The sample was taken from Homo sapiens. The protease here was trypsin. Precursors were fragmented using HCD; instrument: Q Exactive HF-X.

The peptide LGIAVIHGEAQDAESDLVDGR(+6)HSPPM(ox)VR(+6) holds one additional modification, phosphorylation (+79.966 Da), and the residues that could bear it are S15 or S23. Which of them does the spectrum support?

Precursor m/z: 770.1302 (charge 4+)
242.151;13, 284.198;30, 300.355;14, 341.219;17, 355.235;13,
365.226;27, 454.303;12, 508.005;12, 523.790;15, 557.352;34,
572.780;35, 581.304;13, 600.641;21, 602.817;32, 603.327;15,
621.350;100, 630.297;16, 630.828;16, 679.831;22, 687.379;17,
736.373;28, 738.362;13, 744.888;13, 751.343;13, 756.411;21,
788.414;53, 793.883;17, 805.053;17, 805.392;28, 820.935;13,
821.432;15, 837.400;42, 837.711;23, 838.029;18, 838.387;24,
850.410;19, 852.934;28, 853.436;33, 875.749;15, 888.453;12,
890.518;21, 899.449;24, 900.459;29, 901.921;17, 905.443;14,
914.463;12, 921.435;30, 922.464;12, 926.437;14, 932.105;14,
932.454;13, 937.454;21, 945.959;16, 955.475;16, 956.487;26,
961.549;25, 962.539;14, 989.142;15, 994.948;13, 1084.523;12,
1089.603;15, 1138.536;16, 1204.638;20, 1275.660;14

The modified residue is S23: LGIAVIHGEAQDAESDLVDGR(+6)HS(ph)PPM(ox)VR(+6). The assignment to S23 agrees with y9 2+ at 572.780, y11 2+ at 679.831 and y12 2+ at 736.373, while the assignment to S15 does not.

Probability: 99%
Peak identities: y5 621.350, y9 2+ 572.780, y10 2+ 630.297, y11 2+ 679.831, y12 2+ 736.373, y13 2+ 793.883, y14 2+ 837.400, y15 2+ 901.921, y17 2+ 994.948, y22 3+ 837.711, y25 3+ 932.105, b3 284.198, b4 355.235, b5 454.303, b9 890.518, b10 961.549, b11 1089.603, b12 1204.638, b12 2+ 602.817, b13 1275.660, y5-CH4SO 557.352, y9-H3PO4 2+ 523.790, y10-H3PO4 2+ 581.304, y12-H3PO4 2+ 687.379, y13-H3PO4 2+ 744.888, y14-H3PO4 2+ 788.414, y15-H3PO4 2+ 852.934, y16-H3PO4 2+ 888.453, y17-H3PO4 2+ 945.959, y21-H3PO4 2+ 1138.536, internal GIA 242.151, internal GIAV 341.219, y15-H3PO4 2+ M+1 853.436